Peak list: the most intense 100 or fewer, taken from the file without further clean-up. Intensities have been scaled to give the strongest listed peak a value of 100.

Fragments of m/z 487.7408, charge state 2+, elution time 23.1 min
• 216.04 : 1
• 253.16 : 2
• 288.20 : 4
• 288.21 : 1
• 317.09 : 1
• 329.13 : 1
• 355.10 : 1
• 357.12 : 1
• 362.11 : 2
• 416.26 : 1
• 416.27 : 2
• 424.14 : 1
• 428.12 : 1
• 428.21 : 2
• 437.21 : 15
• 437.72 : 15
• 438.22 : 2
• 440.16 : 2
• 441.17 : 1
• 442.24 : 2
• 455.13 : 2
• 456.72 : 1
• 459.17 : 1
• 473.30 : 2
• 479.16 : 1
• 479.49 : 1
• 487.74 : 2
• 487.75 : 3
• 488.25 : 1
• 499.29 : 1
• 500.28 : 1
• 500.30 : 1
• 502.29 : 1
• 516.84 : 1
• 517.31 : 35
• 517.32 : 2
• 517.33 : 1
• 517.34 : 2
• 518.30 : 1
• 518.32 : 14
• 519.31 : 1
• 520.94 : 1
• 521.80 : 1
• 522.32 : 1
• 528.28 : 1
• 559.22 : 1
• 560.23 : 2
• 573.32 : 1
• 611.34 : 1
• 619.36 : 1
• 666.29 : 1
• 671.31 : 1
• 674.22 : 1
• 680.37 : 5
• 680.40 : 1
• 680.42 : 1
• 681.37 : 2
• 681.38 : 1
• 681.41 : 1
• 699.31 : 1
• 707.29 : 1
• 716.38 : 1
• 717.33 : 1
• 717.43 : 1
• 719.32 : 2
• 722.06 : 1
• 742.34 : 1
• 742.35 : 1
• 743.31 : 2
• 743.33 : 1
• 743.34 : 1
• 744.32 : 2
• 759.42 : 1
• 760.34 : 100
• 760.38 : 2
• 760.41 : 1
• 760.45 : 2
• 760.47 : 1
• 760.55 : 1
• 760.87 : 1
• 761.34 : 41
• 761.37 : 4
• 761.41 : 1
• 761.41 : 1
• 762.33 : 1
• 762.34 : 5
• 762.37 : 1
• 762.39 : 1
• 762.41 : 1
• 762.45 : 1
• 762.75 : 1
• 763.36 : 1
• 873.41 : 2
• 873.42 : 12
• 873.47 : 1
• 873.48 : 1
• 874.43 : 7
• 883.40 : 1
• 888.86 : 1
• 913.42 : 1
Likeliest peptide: TLY(ph)TQIR
Conf.: 99%
Next best: none in contention
Mods: phosphorylation on Y3; Calculated monoisotopic mass: 973.4634 Da; Error: +3.7 ppm; Matched intensity: 58%; Backbone bonds with an ion: 5 of 6; Protein: COP9 signalosome complex subunit 1 (GPS1, Q13098); Measured neutral mass: 973.467 Da; Order not shown by the fragments: I6-R7
Fragment assignments: y5 760.34; y4 517.31; y6(2+) M+1 437.72; y6(2+) 437.21; y6 873.42; y6 M+1 874.43; y2 288.20; y3 416.27; y5-NH3 743.31; y6-H2O(2+) 428.21; b3-H2O 440.16; precursor(2+) 487.74; y6(2+) M+2 438.22; y5-NH3 M+1 744.32; y4-H2O 499.29; y4-NH3 500.28; internal LY(ph) 357.12; internal LY(ph)-CO 329.13; b4 559.22; precursor(2+) M+1 488.25; y5-H2O 742.34

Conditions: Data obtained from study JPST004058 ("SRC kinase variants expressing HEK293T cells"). The sample material stems from Homo sapiens. Proteolysis was carried out with trypsin.